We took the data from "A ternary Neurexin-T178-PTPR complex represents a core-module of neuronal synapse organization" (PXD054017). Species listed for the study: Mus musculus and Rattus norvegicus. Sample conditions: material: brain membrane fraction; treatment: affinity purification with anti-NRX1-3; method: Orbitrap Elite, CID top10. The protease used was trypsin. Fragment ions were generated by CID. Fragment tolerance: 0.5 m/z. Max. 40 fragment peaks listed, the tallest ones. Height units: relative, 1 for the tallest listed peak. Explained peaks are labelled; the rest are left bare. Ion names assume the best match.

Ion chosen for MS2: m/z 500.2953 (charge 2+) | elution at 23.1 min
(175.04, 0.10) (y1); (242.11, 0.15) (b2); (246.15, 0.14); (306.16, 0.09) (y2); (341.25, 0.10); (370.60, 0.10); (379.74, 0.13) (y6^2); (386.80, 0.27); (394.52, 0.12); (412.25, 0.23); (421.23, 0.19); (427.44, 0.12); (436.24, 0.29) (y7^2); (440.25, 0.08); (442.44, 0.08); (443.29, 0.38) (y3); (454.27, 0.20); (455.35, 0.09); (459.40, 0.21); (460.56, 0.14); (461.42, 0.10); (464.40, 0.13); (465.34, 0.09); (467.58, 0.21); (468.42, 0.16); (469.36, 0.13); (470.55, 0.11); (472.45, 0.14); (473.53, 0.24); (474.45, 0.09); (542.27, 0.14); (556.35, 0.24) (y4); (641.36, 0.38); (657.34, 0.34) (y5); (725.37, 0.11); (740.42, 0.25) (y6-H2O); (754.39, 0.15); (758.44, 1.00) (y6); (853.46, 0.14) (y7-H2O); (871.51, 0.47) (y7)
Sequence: KLTTLHMR
Est. probability: 99%
Elemental formula: C43H78N14O11S
Monoisotopic mass: 998.5695 Da
Precursor error: +6.5 ppm
Measured neutral mass: 998.576 Da